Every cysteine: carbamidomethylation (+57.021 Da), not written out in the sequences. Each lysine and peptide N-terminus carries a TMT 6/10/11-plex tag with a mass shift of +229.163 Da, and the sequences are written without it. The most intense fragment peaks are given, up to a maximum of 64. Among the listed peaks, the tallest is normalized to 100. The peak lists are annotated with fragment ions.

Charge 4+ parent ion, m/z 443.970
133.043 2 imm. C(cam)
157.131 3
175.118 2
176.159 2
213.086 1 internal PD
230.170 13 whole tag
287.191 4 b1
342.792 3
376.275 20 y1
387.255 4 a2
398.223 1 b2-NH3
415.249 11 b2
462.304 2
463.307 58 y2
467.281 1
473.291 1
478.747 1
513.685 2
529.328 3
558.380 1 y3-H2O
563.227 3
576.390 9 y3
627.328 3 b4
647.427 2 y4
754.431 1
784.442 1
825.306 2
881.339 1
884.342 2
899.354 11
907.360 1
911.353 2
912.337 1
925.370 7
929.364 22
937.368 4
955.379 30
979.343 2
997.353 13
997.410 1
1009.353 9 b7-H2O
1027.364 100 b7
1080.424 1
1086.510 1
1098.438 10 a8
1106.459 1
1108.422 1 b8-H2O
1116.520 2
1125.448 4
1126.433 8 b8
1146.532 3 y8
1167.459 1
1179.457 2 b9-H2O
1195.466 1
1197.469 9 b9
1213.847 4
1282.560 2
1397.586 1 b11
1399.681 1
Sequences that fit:
- GQPDCSDVALSK with a calcium ion in place of two protons (+37.947 Da); the site is not settled | high

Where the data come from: Origin (species): Nematostella vectensis. The sample: material: decellularized mesoglea (extracellular matrix). Enzymatic digestion was performed using trypsin. For these measurements the instrument was Q Exactive.